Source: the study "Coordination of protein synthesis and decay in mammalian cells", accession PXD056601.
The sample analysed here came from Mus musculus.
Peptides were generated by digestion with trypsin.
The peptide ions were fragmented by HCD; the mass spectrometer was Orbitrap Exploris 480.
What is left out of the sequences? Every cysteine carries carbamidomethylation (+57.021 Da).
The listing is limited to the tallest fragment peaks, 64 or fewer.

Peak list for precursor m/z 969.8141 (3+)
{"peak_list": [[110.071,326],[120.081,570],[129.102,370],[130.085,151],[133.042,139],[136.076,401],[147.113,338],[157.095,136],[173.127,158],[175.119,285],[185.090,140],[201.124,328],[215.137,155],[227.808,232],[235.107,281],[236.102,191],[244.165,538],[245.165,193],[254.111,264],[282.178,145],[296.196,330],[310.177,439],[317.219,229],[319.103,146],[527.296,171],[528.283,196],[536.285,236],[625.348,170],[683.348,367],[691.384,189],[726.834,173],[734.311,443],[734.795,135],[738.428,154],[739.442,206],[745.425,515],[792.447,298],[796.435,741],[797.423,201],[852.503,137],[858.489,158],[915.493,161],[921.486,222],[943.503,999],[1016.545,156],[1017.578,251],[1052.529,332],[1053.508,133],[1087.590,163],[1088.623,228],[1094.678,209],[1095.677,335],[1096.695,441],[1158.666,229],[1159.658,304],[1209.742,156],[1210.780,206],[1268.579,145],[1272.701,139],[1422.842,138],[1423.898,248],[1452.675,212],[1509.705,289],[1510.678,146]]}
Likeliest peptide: HGDLLFLFPSSLAGPSSEMETSTSVGLK (fairly high)
Chemical formula: C129H203N31O43S
Bonds covered: 11 of 27
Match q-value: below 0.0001
Protein: Nuclear protein localization protein 4 homolog (Nploc4, P60670)
Precursor neutral mass: 2906.420 Da
Fragment matches:
ion	m/z
imm. H	110.071
imm. F	120.081
y1-H2O+	129.102
y1-NH3+	130.085
y1+	147.113
y3+	317.219
b5+	536.285
b6+	683.348
y8+	792.447
b7+	796.435
y9+	921.486
b8+	943.503
y10+	1052.529
y14+	1452.675
y15+	1509.705